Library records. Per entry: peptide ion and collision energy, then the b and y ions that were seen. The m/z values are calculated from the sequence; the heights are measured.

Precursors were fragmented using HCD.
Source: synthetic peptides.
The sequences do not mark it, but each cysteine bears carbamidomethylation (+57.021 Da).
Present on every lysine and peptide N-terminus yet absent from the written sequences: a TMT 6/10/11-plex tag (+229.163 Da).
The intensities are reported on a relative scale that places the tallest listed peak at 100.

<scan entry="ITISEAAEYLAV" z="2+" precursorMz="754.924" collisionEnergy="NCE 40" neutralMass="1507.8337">
<masses>118.086 189.123 343.254 444.302 557.386 644.418 773.461 844.498 915.535 1044.578 1207.641</masses>
<heights>4 10 20 16 33 22 95 89 67 100 7</heights>
<ann>"y1" "y2" "b1" "b2" "b3" "b4" "b5" "b6" "b7" "b8" "b9"</ann>
</scan>

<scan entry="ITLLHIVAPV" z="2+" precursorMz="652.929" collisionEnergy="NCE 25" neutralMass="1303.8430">
<masses>215.139 286.176 404.268 460.810 510.344 545.863 594.389 670.470 807.529 920.613 1019.681 1090.719</masses>
<heights>26 9 34 34 47 100 1 4 4 3 6 9</heights>
<ann>"y2" "y3" "b5++" "b6++" "b7++" "b8++" "b9++" "b4" "b5" "b6" "b7" "b8"</ann>
</scan>

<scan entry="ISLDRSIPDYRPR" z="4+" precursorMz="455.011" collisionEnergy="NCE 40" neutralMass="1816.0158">
<masses>175.119 214.640 272.172 296.172 343.254 402.212 407.753 430.286 451.269 507.811 543.370 556.337 591.336 613.851 658.397 803.416</masses>
<heights>16 2 29 100 6 3 9 8 7 3 4 1 2 13 8 1</heights>
<ann>"y1" "y3++" "y2" "y4++" "b1" "y6++" "b5++" "b2" "b6++" "b7++" "b3" "b8++" "y4" "b9++" "b4" "y6"</ann>
</scan>

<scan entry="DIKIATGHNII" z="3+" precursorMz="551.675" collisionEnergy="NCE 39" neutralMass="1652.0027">
<masses>245.186 345.197 408.273 458.281 464.815 500.334 550.858 579.368 647.898 704.919</masses>
<heights>1 5 11 2 12 16 20 100 11 3</heights>
<ann>"y2" "b1" "b3++" "b2" "b4++" "b5++" "b6++" "b7++" "b8++" "b9++"</ann>
</scan>